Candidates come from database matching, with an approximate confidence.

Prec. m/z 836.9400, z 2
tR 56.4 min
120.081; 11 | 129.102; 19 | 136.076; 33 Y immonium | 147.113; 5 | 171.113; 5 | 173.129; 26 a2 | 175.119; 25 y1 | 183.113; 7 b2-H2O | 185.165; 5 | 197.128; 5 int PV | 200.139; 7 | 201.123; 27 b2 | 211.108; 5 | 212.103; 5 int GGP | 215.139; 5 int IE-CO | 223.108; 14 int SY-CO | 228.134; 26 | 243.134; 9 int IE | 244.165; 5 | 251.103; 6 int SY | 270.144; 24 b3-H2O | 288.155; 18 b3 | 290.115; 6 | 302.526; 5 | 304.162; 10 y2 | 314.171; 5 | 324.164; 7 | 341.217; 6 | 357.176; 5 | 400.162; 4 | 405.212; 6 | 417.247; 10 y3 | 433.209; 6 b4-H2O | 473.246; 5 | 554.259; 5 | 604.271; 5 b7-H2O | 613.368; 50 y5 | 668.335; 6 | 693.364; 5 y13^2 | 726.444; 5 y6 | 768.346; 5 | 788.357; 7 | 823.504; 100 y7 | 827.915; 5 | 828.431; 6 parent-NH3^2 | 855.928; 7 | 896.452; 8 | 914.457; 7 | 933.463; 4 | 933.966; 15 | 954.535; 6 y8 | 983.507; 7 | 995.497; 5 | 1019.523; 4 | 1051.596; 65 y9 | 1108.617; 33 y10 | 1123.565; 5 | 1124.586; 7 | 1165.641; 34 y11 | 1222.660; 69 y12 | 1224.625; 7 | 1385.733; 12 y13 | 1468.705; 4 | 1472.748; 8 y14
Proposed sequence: SLSYGGGPMPLPVIER
Est. probability: 0.99
Mods: none; Molecular formula: C75H121N19O22S; Calculated monoisotopic mass: 1671.8654 Da; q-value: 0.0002; From protein: O-succinylbenzoate--CoA ligase (OSB-CoA synthetase) (O-succinylbenzoyl-CoA synthetase) (FRAAL1950, Q0RPD3); Position in protein: 261-276; Measured neutral mass: 1671.865 Da; Order not shown by the fragments: S1-L2, P12-V13

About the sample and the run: Sample origin: Frankia alni. The sample: strain: ACN14a. Peptides were generated by digestion with trypsin. The peptides were measured on Q Exactive HF.